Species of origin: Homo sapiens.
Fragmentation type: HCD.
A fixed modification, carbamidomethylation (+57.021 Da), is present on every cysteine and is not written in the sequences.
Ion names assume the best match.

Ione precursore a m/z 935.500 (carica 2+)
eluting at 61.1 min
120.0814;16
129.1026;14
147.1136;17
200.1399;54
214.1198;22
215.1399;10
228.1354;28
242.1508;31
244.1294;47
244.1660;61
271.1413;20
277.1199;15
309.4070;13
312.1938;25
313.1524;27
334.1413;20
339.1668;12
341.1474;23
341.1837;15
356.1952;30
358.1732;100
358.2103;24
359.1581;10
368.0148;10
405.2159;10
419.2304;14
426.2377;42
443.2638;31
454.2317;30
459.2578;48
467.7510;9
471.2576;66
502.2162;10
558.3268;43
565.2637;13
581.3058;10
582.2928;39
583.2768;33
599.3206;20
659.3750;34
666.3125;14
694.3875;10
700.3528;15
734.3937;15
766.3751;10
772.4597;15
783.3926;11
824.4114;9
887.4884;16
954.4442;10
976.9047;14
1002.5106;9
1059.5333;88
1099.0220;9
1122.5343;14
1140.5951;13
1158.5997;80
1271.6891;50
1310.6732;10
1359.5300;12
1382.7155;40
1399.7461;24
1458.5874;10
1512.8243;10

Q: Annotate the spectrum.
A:
129.1026 → y_1-H2O
147.1136 → y_1
200.1399 → NI-CO internal
214.1198 → VN internal
215.1399 → LT internal
228.1354 → NI internal
242.1508 → IQ internal
244.1294 → b_3
244.1660 → y_2
271.1413 → GVN internal
313.1524 → TNP internal
341.1474 → b_4-NH3
341.1837 → y_3-NH3
356.1952 → NIQ internal
358.1732 → b_4
358.2103 → y_3
443.2638 → a_5
454.2317 → b_5-NH3
459.2578 → y_4
471.2576 → b_5
558.3268 → y_5
581.3058 → b_6-H2O
582.2928 → b_6-NH3
599.3206 → b_6
659.3750 → y_6
694.3875 → b_7-H2O
772.4597 → y_7
887.4884 → y_8
1002.5106 → y_9
1059.5333 → y_10
1140.5951 → y_11-H2O
1158.5997 → y_11
1271.6891 → y_12
1382.7155 → y_13-NH3
1399.7461 → y_13
1512.8243 → y_14

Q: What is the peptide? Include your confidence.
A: SGVNIQIVGDDLTVTNPK (99%)

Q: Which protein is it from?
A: Beta-enolase (ENO3, P13929), residues 309 to 326.

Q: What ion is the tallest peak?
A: The ion b_4 gives the peak at m/z 358.1732; it corresponds to the first 4 residues (SGVN), charge 1+.